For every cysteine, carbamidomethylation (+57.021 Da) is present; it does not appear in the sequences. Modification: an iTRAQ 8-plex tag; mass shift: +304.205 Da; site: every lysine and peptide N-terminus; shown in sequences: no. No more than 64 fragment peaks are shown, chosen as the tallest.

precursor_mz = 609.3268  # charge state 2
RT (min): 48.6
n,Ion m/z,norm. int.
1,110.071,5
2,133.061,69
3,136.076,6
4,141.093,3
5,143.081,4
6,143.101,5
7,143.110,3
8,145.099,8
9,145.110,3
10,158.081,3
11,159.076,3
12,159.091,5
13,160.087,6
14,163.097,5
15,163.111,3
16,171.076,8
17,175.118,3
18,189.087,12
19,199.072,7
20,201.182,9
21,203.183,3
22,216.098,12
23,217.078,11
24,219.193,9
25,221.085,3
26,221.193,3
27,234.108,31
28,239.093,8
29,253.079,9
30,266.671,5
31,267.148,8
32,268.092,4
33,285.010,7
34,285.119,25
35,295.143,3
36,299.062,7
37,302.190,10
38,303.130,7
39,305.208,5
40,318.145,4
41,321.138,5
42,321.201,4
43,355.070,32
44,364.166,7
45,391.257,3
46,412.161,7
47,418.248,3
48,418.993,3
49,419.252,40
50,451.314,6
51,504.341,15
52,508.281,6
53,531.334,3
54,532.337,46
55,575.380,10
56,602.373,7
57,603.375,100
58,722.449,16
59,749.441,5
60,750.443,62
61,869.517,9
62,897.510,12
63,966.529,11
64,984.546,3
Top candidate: NLAFFSTN
Assignment confidence: near certain
Mods: only the fixed ones; Monoisotopic mass: 1216.6395 Da; Specificity: one end was not made by the enzyme; Residues the ladder does not order: none
Fragment ions: {"603.375": "b(3)", "133.061": "y(1)", "750.443": "b(4)", "532.337": "b(2)", "419.252": "b(1)", "234.108": "y(2)", "722.449": "a(4)", "504.341": "a(2)", "189.087": "ST internal", "897.510": "b(5)", "216.098": "y(2)-18", "966.529": "b(6)-18", "217.078": "y(2)-17", "575.380": "a(3)", "869.517": "a(5)", "171.076": "ST-18 internal", "267.148": "FF-28 internal", "303.130": "y(3)-18", "321.138": "y(3)", "984.546": "b(6)", "295.143": "FF internal", "391.257": "a(1)"}

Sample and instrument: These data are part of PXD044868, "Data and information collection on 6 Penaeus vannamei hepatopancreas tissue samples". Sample origin: Penaeus vannamei. Sample conditions: material: hepatopancreas; treatment: white spot syndrome virus infection; time: 12 h post infection. Digestion of the proteins employed trypsin. For these measurements the instrument was Q Exactive HF.